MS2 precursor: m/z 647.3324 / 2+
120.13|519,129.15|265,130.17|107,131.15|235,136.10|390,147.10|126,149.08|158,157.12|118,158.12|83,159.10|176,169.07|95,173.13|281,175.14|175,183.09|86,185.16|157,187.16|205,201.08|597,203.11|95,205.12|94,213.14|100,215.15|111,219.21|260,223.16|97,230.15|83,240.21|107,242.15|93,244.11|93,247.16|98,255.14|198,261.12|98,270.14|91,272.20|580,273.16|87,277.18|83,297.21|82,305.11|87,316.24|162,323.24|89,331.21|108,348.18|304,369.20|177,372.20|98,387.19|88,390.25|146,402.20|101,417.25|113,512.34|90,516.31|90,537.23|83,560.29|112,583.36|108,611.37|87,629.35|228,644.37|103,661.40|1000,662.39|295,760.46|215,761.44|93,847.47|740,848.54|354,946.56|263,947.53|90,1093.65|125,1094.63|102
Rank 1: AEFVSVPYEPR (prob. 99%)
PTMs: none
Precursor error: +7.8 ppm
Bond coverage: 7 of 10
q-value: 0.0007
Protein: Dynein heavy chain, putative (Tb04.5E12.710, Q580B5)
Location: 1330-1340
Species: Trypanosoma brucei
Measured neutral mass: 1292.650 Da
Ions assigned:
F immonium 120.13
Y immonium 136.10
y1-H2O 157.12
a2 173.13
y1 175.14
b2-H2O 183.09
b2 201.08
y2-NH3 255.14
y2 272.20
b3 348.18
b5-H2O 516.31
y5-NH3 644.37
y5 661.40
y5 iso1 662.39
y6 760.46
y6 iso1 761.44
y7 847.47
y7 iso1 848.54
y8 946.56
y8 iso1 947.53
y9 1093.65
y9 iso1 1094.63

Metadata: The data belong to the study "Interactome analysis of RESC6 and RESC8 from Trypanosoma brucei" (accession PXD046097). The sample was prepared from Trypanosoma brucei. Recorded for this sample: strain: procyclic form 29-13; material: mitochondrial extract; extract: streptavidin pulldown of biotinylated proteins; genotype: parental (no TurboID). Digested with trypsin. The instrument in this experiment was Orbitrap Fusion Lumos; ions were fragmented by HCD. The fragment scans are low resolution (about ±0.5 m/z).